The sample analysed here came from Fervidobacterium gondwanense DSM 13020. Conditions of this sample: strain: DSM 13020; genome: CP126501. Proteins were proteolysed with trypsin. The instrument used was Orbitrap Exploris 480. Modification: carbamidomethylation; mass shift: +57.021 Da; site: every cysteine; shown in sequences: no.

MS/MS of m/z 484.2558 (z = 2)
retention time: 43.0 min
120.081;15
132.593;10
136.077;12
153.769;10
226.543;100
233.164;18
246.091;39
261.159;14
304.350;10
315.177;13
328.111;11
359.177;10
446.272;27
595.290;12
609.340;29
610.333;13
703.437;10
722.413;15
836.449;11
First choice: MNIYTVAR
Match confidence: 99%
Explained intensity: 38%
Bonds covered: 4 of 7
Organism: Fervidobacterium gondwanense
Order not fixed by the main ion series: T5-R8
Interpreted peaks:
m/z 136.077: immonium Y
m/z 246.091: b2+
m/z 359.177: b3+
m/z 446.272: y4+
m/z 609.340: y5+
m/z 722.413: y6+
m/z 836.449: y7+